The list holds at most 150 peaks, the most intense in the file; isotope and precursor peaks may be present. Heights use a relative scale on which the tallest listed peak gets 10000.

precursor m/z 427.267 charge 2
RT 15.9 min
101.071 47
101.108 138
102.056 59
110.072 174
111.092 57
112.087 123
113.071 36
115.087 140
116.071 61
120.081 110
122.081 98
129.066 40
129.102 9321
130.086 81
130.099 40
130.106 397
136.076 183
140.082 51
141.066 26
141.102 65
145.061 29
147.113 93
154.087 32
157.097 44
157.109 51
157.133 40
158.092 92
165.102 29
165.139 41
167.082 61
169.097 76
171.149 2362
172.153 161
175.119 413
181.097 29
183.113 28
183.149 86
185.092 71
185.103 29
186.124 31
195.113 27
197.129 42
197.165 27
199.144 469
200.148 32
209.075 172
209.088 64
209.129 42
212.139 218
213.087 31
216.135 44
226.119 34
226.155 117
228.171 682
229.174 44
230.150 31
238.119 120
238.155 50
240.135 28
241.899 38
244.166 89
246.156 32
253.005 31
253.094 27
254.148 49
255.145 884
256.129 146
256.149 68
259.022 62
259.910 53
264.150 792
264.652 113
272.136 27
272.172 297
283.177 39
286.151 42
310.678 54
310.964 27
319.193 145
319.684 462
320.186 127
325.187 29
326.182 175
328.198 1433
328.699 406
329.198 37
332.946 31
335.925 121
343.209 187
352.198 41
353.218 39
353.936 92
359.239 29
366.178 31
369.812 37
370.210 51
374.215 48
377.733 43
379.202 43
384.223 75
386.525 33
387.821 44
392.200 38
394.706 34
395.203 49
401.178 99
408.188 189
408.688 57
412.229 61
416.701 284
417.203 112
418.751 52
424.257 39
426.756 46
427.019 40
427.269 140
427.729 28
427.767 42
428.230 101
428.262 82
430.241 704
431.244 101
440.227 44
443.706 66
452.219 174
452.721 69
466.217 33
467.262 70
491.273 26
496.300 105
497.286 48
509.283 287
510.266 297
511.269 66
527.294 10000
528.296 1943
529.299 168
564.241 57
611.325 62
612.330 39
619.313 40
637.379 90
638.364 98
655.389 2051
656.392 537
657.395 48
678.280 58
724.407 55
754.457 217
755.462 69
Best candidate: VVKPSAPR (confidence 0.99)
Mods: none
Theoretical neutral mass: 852.5181 Da
Bond coverage: 7 of 7
Protein match: Large ribosomal subunit protein eL24 (BOX15_Mlig034119g1, A0A267EZK0)
Marked peaks:
Imm-K	101.11
Imm-R-NH3	112.09
internal AP-CO	141.10
internal PS-CO	157.10
y1-H2O	157.11
y1-NH3	158.09
internal PS-H2O	167.08
internal AP	169.10
a2	171.15
a2+i	172.15
y1	175.12
internal PS	185.09
b2	199.14
b2+i	200.15
internal KP	226.16
internal VK	228.17
internal VK+i	229.17
internal PSA-H2O	238.12
y2-NH3	255.15
internal PSA	256.13
y2-NH3+i	256.15
y5^2	264.15
y5^2+i	264.65
y2	272.17
y6-H2O^2	319.19
y6-NH3^2	319.68
y6-NH3^2+i	320.19
y3-NH3	326.18
y6^2	328.20
y6^2+i	328.70
y6^2+2i	329.20
y3	343.21
y7^2	377.73
internal KPSA	384.22
y4-H2O	412.23
prec-NH3^2	418.75
prec^2	427.27
prec^2+i	427.77
y4	430.24
y4+i	431.24
y5-H2O	509.28
y5-NH3	510.27
y5-NH3+i	511.27
y5	527.29
y5+i	528.30
y5+2i	529.30
y6-H2O	637.38
y6-NH3	638.36
y6	655.39
y6+i	656.39
y6+2i	657.40
y7	754.46
y7+i	755.46

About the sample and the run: Taxon: Macrostomum lignano. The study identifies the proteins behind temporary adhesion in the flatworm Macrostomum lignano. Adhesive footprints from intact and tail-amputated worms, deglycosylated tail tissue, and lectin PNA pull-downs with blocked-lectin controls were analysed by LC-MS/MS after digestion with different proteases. Footprint, tail tissue or PNA pull-down proteins reduced (DTT), alkylated (iodoacetamide), digested with trypsin, chymotrypsin, V8, LysC or LysN, ZipTip C18 cleanup; nano-HPLC C18 column coupled to Q Exactive. Conditions of this sample: strain: DV1. Protease used: trypsin. Fragmentation: HCD; instrument: Q Exactive.